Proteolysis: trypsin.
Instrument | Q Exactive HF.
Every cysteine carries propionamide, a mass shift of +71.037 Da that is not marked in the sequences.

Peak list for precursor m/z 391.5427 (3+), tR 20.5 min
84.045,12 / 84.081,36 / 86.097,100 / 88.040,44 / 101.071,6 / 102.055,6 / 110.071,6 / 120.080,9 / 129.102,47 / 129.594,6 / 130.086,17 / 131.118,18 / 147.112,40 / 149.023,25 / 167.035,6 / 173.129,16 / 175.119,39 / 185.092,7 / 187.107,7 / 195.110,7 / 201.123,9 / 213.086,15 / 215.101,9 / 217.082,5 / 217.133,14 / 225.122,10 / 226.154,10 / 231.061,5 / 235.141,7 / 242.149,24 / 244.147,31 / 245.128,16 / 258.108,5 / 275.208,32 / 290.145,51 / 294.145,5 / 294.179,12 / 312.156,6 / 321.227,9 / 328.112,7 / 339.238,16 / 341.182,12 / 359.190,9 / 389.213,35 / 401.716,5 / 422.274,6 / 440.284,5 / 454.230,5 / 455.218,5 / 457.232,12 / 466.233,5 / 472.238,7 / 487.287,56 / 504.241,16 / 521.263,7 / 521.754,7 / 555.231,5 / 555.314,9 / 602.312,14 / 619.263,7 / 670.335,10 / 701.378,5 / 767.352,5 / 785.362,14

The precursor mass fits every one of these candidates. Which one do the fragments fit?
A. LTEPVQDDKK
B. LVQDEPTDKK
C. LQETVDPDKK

Answer: C

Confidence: 0.99
Identified fragments:
| m/z | ion |
|---|---|
| 147.112 | y1 |
| 275.208 | y2 |
| 487.287 | y4 |
| 244.147 | y4++ |
| 602.312 | y5 |
| 701.378 | y6 |
| 401.716 | y7++ |
| 466.233 | y8++ |
| 242.149 | b2 |
| 472.238 | b4 |
| 129.102 | y1-H2O |
| 130.086 | y1-NH3 |
| 129.594 | y2-NH3++ |
| 187.107 | y3-NH3++ |
| 235.141 | y4-H2O++ |
| 457.232 | y8-H2O++ |
| 521.263 | y9-H2O++ |
| 521.754 | y9-NH3++ |
| 225.122 | b2-NH3 |
| 454.230 | b4-H2O |
| 455.218 | b4-NH3 |
| 312.156 | internal VDP |
| 328.112 | internal DPD |
| 341.182 | internal PDK |
| 84.045 | imm(E-H2O) |
| 84.081 | imm(K-NH3) |
| 86.097 | imm(L/I) |
| 88.040 | imm(D) |
| 101.071 | imm(Q) |
| 102.055 | imm(E) |
Looks chimeric with: KPITDDDVDR (3+), giving y1 175.119, b2 226.154, y2 290.145, b3 339.238, y3 389.213, b4 440.284, y4 504.241, b5 555.314, y5 619.263, b6 670.335, b7 785.362